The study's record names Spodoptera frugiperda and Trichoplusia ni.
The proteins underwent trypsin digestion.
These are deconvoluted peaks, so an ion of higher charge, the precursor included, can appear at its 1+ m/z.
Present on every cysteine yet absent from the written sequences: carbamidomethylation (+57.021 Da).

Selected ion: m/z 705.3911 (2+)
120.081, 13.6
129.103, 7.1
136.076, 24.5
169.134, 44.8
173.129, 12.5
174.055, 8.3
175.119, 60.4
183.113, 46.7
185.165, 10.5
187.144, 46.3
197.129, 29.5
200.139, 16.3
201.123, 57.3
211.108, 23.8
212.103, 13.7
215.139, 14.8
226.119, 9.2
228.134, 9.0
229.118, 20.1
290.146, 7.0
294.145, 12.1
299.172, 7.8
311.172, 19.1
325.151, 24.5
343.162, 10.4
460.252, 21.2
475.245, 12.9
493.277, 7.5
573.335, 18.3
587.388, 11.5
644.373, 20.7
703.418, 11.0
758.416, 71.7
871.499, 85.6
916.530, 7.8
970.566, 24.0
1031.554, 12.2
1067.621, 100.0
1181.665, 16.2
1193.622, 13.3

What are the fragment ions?
ion	m/z
y1	175.119
y2	290.146
y4	460.252
y5	573.335
y6	644.373
y7	758.416
y8	871.499
y9	970.566
y10	1067.621
y11	1181.665
b2	229.118
b3	343.162
b2-H2O	211.108
b3-H2O	325.151
a2	201.123
PV-CO internal	169.134
PV internal	197.129
IN-CO internal	200.139
NP internal	212.103
IN internal	228.134
INA internal	299.172
VNP internal	311.172

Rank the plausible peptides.
EVNPVINAIAVDR
Confidence: high, 99%

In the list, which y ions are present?
y1, y2, y4, y5, y6, y7, y8, y9, y10 and y11.

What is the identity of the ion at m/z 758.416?
At m/z 758.416 the ion is y7, which denotes the last 7 residues (NAIAVDR), charge 1+.

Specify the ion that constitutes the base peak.
The peak at m/z 1067.621 comes from y10, that is, the last 10 residues (PVINAIAVDR), charge 1+.

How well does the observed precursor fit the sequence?
Calculated m/z: 705.3910; error: +0.2 ppm.